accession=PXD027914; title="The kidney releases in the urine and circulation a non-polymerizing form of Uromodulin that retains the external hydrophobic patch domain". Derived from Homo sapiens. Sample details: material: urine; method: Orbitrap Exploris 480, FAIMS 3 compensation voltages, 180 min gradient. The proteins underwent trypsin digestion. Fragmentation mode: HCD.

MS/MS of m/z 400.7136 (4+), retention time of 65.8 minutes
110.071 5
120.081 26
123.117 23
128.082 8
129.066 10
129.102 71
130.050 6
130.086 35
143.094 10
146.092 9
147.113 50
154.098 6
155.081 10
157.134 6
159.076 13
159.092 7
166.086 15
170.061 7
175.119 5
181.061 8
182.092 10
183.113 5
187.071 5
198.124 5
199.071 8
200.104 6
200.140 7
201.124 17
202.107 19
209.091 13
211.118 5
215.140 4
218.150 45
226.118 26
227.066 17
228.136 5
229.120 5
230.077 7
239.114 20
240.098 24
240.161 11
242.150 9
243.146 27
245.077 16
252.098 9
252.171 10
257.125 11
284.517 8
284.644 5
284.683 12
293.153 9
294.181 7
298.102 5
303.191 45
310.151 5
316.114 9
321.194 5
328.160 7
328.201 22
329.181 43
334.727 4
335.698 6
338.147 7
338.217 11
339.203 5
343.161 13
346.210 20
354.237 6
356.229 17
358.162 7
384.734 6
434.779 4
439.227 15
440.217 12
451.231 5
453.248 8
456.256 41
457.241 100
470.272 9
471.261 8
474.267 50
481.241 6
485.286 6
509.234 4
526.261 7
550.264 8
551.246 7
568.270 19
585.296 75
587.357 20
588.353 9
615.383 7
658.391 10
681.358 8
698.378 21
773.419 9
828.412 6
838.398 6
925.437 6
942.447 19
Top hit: NKLNDLEDALQQAK, 0.99
Calculated mass: 1598.8264 Da; Matched intensity: 63%; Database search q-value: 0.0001; Protein: Keratin, type II cytoskeletal 1 (KRT1, P04264); Order not fixed by the main ion series: N1-K2
Matched peaks:
| m/z | ion |
|---|---|
| 129.102 | y1-H2O |
| 130.086 | y1-NH3 |
| 147.113 | y1 |
| 159.076 | internal DA-CO |
| 187.071 | internal DA |
| 200.104 | internal QA |
| 200.140 | y2-H2O |
| 201.124 | y2-NH3 |
| 218.150 | y2 |
| 226.118 | b2-NH3 |
| 227.066 | internal ED-H2O |
| 228.136 | internal LN |
| 229.120 | y4-NH3^2 |
| 230.077 | internal ND |
| 242.150 | internal LQ |
| 243.146 | b2 |
| 245.077 | internal ED |
| 257.125 | internal QQ |
| 284.644 | b5-NH3^2 |
| 293.153 | b5^2 |
| 294.181 | y5^2 |
| 298.102 | internal EDA-H2O |
| 316.114 | internal EDA |
| 328.160 | internal QQA |
| 329.181 | y3-NH3 |
| 338.217 | b3-H2O |
| 339.203 | b3-NH3 |
| 343.161 | internal LND |
| 346.210 | y3 |
| 356.229 | b3 |
| 358.162 | internal DLE |
| 453.248 | b4-NH3 |
| 456.256 | y4-H2O |
| 457.241 | y4-NH3 |
| 470.272 | b4 |
| 474.267 | y4 |
| 568.270 | b5-NH3 |
| 585.296 | b5 |
| 587.357 | y5 |
| 658.391 | y6 |
| 681.358 | b6-NH3 |
| 698.378 | b6 |
| 773.419 | y7 |
| 925.437 | b8-NH3 |
| 942.447 | b8 |